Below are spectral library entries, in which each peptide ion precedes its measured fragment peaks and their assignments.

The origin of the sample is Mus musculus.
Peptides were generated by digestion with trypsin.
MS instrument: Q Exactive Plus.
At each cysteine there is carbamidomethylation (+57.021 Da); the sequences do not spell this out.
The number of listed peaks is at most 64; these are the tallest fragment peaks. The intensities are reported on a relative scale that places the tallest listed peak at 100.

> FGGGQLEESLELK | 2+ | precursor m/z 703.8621
<pre>
101.0715/30.4 [immonium Q]
102.0556/13.8 [immonium E]
104.0531/9.8
110.0718/19.8
120.0811/100.0 [immonium F]
129.0658/8.0
129.1024/59.2 [y1-H2O]
130.0863/18.9 [y1-NH3]
136.0758/62.3
147.1129/32.0 [y1]
157.1336/18.4
159.0916/15.4
173.1286/23.3
175.1194/32.7
177.1027/14.3 [a2]
185.1283/8.7
185.1646/8.9
186.0874/12.3
197.1287/8.0
199.1808/12.2
201.1235/24.6
205.0972/21.7 [b2]
213.1594/8.2
229.1176/7.8
240.0977/8.6
243.1084/9.4 [internal GGQ]
243.1337/10.5
260.1970/23.2 [y2]
262.1183/8.5 [b3]
282.1089/7.8
288.2022/7.8
320.1237/11.0
336.1659/8.2
350.1356/7.7
371.2278/8.8 [y3-H2O]
402.1764/8.5
446.2255/11.0
531.3126/8.8
589.3638/12.3
644.4011/12.0
657.3604/13.5
675.3213/8.0
685.3544/8.1
686.3201/9.3
715.4354/16.3
718.4001/18.0 [y6]
807.4319/8.3
808.4398/9.3
819.4042/7.8
829.4183/8.6
847.4427/39.6 [y7]
862.5120/11.9
874.4352/8.2
921.5236/9.3
960.5254/28.7 [y8]
977.5369/12.1
1048.5740/14.9
1092.5266/11.1
1111.4972/9.7
1202.6107/8.5
1205.6115/14.4
1259.6462/10.4 [y12]
1274.7135/10.9
1275.7191/18.4
</pre>
Estimated confidence: high, 99%

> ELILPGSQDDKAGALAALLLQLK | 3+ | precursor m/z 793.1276
<pre>
171.1126/5.2
175.1189/24.9
183.1123/5.4
185.1280/5.5 [internal AL]
197.1282/14.1
199.1074/6.8
199.1807/5.7 [internal LI-CO]
200.1391/25.4 [internal KA]
201.1227/32.7
212.1026/14.9
215.1381/54.1 [a2]
225.1233/7.4 [b2-H2O]
227.1022/16.8
227.1743/4.8 [internal LI]
228.1346/22.1
229.1176/23.4
242.1487/7.4 [internal LQ]
243.1331/100.0 [b2]
248.1607/22.6
260.1960/11.8 [y2]
310.2116/11.4
326.1114/11.0
338.2062/22.3 [b3-H2O]
341.1444/29.0
356.2174/44.3 [b3]
375.2026/19.9
388.2534/6.3 [y3]
435.2700/13.6
448.2764/16.8
454.2285/23.6
501.3379/22.3 [y4]
553.3027/12.2
576.3391/10.2
577.3082/5.4
600.2253/11.6 [internal PGSQDD]
614.4195/7.0 [y5]
681.3475/4.9
689.4208/7.0
690.4119/5.8
727.5113/7.3 [y6]
728.3203/12.5
787.4675/11.6
798.5418/20.3 [y7]
817.4793/5.1
818.4661/10.9
828.4239/15.4
869.5825/21.7 [y8]
927.4194/5.7
929.4860/4.9
946.5275/6.9 [y19-NH3^2]
955.0397/30.7 [y19^2]
956.4124/4.9
970.4438/6.0
982.6668/6.9 [y9]
1040.5117/6.7
1052.5298/12.2
1093.5792/6.4
1110.7233/13.3 [y11]
1181.7699/5.7 [y12]
1182.5793/5.2
1253.6200/13.4
1295.6321/5.1
1323.6591/11.8
1452.7155/12.6
</pre>
Estimated confidence: high, 99%

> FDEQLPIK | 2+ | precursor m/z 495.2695
<pre>
70.0658/17.9 [immonium P]
72.0814/24.7
74.0607/5.3
84.0449/10.4 [immonium E-H2O]
84.0813/13.8 [immonium K-NH3]
86.0969/75.3 [immonium L/I]
88.0399/2.4 [immonium D]
101.0712/6.4 [immonium Q]
102.0552/8.2 [immonium E]
104.0529/5.4
110.0715/10.1
120.0809/100.0 [immonium F]
129.0658/3.1
129.1023/20.8 [y1-H2O]
130.0862/8.3 [y1-NH3]
136.0756/18.6
141.0656/2.9
143.1179/3.7
147.0440/6.9
147.1126/18.9 [y1]
157.1335/2.3
159.0762/2.3
169.1335/2.8
171.1124/2.8
173.1281/3.1
175.1190/12.3
180.1016/7.5
183.1490/7.4 [internal LP-CO]
185.1649/2.3
187.0720/2.7
191.1178/2.7
197.1283/5.1
199.1801/3.8
201.1230/4.4
211.1437/5.1 [internal LP]
215.1391/6.6
217.0977/10.1
235.1072/12.2 [a2]
243.1331/4.9
244.1656/2.5
245.0753/2.8 [internal DE]
258.1079/2.5 [internal EQ]
260.1956/3.6 [y2]
263.1019/9.8 [b2]
278.1519/2.9
357.2492/34.0 [y3]
373.1352/5.0 [internal DEQ]
470.3331/5.9 [y4]
477.2407/4.9
488.2827/2.4
576.3076/2.5
581.3656/2.4 [y5-NH3]
598.3919/2.9 [y5]
651.3435/2.8
709.4215/3.0 [y6-H2O]
727.4344/10.4 [y6]
728.3322/5.4
744.3723/2.4
747.4174/7.6
764.4329/2.9
811.3739/3.5
842.4601/13.7 [y7]
859.4045/2.8
875.3784/2.3
</pre>
Estimated confidence: high, 99%

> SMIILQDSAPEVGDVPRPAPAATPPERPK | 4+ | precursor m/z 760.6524
<pre>
209.0998/3.0
219.0795/14.5 [b2]
227.1021/8.5
227.1749/3.7
233.1613/2.3
242.1492/3.7
244.0891/2.9
256.0896/3.1
281.1252/3.7
287.1386/2.8
314.1497/2.2 [b3-H2O]
322.1875/6.2
326.1679/2.4
331.1201/2.2
332.1636/24.5 [b3]
362.2104/9.2 [y6^2]
384.1480/3.0
398.7176/2.2
417.2501/2.9 [a4]
421.2562/20.1
422.2006/3.5
422.2541/2.6 [internal PRPA]
445.2486/9.6 [b4]
451.2307/3.8
463.2666/4.9 [y13^3]
479.2212/2.1
491.2604/15.0
498.2166/2.8 [internal PEVGD]
515.2543/2.1
522.2231/2.1
532.2893/2.1
548.2831/22.2
550.2982/9.0
558.3293/2.1 [b5]
626.3614/8.7 [y5]
633.3734/14.7
637.2479/3.6
643.3517/3.0
647.3535/4.2
660.3818/2.7
661.3666/100.0
691.3791/3.8
694.3812/3.6
723.4152/16.7 [y6]
732.4406/33.3
742.4271/12.0
742.9190/3.3 [y14^2]
792.4555/5.9 [y15^2]
822.4279/2.1
824.4486/3.5
878.4805/10.1 [y17^2]
899.3345/2.2
905.4609/2.7
923.4975/2.4
928.0167/5.7 [y18^2]
937.4356/2.9
992.5366/3.2 [y19^2]
1013.3834/2.5
1041.0624/19.6 [y20^2]
1063.5560/2.4
1120.1031/2.6 [y22^2]
1177.6146/3.8 [y23^2]
1257.6704/2.3
1358.7153/2.1
</pre>
Estimated confidence: high, 99%